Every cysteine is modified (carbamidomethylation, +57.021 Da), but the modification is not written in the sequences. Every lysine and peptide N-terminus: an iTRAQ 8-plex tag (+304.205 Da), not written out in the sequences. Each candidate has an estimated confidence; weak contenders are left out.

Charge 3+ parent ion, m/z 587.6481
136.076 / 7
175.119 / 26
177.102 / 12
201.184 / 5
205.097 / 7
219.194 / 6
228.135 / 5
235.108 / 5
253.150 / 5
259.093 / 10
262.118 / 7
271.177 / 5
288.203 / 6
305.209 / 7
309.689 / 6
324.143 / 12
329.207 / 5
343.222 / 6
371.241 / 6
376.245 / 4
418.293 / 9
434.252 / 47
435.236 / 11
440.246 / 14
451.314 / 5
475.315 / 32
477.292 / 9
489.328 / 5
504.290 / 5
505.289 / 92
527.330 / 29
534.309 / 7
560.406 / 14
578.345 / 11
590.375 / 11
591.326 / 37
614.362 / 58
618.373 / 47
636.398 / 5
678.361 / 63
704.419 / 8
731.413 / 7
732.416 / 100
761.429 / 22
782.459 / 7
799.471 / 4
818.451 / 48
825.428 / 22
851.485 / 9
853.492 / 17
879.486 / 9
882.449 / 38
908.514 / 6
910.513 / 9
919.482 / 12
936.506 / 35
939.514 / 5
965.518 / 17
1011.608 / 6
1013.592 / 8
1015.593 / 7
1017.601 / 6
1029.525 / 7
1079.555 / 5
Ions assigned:
175.119 y1 +R
288.203 y2 +L
435.236 y3 +M(ox)
534.309 y4 +V
591.326 y5 +G
678.361 y6 +S
825.428 y7 +F
882.449 y8 +G
1029.525 y9 +F
434.252 b1 +E
505.289 b2 +A
618.373 b3 +L
732.416 b4 +N
879.486 b5 +F
936.506 b6 +G
271.177 y2-NH3
371.241 y3-CH4SO
527.330 y5-CH4SO
614.362 y6-CH4SO
761.429 y7-CH4SO
818.451 y8-CH4SO
965.518 y9-CH4SO
1079.555 y10-CH4SO
919.482 b6-NH3
477.292 a2
590.375 a3
704.419 a4
908.514 a6
177.102 internal FG-CO
205.097 internal FG
228.135 internal LN
235.108 internal FS
262.118 internal NF
Sequence: EALNFGFSGVM(ox)LR, very strong
Chemical formula: C72[13C]7H125N20[15N]O22S; Explained intensity: 76%; Cleavages seen: 12 of 12; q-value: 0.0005; Protein match: NADH dehydrogenase subunit 7 (nad7, F1DGM8); Residues: 217-229; Organism: Phaeodactylum tricornutum; Order taken from the database: none

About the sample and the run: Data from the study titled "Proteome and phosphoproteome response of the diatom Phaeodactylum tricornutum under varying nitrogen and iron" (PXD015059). Organism(s): Phaeodactylum tricornutum. Conditions of this sample: material: cells. Digest: trypsin. Which instrument? LTQ Orbitrap Velos.